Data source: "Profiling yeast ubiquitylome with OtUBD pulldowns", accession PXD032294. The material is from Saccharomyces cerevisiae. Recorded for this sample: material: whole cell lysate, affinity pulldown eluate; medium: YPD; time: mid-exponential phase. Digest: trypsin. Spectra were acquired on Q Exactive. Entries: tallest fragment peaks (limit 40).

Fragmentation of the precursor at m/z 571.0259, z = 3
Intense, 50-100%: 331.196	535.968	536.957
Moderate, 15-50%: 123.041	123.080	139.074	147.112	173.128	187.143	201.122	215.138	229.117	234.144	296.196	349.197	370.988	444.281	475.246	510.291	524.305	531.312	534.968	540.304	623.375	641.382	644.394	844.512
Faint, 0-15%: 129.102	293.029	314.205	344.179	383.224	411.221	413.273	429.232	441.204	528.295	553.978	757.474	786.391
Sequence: ISIVEVLLSLLSLPSK
Confidence in the match: 99%
Formula: C80H143N17O23 | Calculated mass: 1710.0543 Da | Intensity explained: 52% | Bond coverage: 12 of 15 | From protein: eIF-2-alpha kinase activator GCN1 (GCN1, P33892) | Protein positions: 997-1012 | Taxon: Saccharomyces cerevisiae | Observed mass: 1710.056 Da | Residues whose order the peaks leave open: I1-S2, E5-V6
Fragment assignments:
* 129.102 = y1-H2O+
* 147.112 = y1+
* 173.128 = a2+
* 201.122 = b2+
* 229.117 = int VE
* 234.144 = y2+
* 296.196 = b3-H2O+
* 314.205 = b3+
* 331.196 = y3+
* 413.273 = b4+
* 429.232 = int SIVE
* 444.281 = y4+
* 524.305 = b5-H2O+
* 531.312 = y5+
* 623.375 = b6-H2O+
* 641.382 = b6+
* 644.394 = y6+
* 757.474 = y7+
* 844.512 = y8+